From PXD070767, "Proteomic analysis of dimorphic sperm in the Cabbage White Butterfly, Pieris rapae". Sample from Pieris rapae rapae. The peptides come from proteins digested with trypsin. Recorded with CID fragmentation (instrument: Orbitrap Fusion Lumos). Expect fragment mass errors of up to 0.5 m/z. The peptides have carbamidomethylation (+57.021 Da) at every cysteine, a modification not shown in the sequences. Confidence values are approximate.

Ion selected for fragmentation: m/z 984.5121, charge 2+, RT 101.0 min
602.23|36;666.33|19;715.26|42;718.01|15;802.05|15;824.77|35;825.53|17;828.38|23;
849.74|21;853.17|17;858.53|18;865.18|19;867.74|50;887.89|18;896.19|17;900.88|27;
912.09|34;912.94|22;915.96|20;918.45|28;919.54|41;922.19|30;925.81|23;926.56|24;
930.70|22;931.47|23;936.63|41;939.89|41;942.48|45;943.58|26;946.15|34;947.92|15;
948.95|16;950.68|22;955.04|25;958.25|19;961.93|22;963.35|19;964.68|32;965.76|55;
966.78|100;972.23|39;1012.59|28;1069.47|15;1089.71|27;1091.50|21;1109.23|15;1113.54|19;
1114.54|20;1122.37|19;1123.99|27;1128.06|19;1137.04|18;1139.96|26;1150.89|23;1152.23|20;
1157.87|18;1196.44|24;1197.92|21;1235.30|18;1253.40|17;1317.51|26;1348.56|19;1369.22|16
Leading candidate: SFGGGTGSGFTALLLENIAR
Conf.: 0.90
Close rivals: none in contention
Molecular formula: C87H138N24O28; Calculated mass: 1967.0112 Da; Precursor mass error: -0.8 ppm; Share of listed intensity explained: 17%; Bonds covered: 7 of 19
Assigned peaks:
- y5, 602.23
- y6, 715.26
- y7, 828.38
- y18++, 867.74
- y9, 1012.59
- y10, 1113.54
- b13-H2O, 1122.37
- b14, 1253.40
- y12, 1317.51
- b15-H2O, 1348.56